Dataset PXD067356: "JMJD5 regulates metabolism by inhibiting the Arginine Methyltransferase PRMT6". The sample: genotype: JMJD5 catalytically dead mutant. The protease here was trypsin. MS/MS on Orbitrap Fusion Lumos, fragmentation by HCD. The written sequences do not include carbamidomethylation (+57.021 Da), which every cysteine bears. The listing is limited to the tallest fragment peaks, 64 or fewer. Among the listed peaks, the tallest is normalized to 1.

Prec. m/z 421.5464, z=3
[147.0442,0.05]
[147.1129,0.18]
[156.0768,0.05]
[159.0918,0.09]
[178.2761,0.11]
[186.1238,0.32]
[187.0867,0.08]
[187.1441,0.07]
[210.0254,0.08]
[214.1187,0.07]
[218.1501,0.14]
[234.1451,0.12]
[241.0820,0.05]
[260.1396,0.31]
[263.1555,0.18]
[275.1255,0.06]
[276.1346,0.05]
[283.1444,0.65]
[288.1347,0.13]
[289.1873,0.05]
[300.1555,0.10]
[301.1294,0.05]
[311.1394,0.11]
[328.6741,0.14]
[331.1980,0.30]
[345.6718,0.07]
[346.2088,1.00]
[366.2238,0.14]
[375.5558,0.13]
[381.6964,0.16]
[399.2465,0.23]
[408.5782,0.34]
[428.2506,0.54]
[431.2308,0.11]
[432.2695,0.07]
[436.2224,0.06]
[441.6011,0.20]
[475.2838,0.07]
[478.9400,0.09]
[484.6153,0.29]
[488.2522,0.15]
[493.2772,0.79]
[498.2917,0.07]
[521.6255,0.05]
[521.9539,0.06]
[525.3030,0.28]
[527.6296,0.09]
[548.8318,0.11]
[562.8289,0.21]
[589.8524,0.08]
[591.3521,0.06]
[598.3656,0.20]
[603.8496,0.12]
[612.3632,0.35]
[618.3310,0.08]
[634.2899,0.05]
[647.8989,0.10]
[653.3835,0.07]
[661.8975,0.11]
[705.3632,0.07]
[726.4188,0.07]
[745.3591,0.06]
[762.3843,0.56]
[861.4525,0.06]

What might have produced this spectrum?
- TWNVGSSNRNK (prob. 99%)

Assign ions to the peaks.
{"y1": 147.1129, "imm(W)": 159.0918, "a2": 260.1396, "b2": 288.1347, "y7^2": 381.6964, "y3-H2O": 399.2465, "y8^2": 431.2308, "y9^2": 488.2522, "y5": 618.3310, "y6": 705.3632, "y7-NH3": 745.3591, "y7": 762.3843, "y8": 861.4525}

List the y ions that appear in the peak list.
y1, y5, y6, y7, y8 and y9.

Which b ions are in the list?
b2.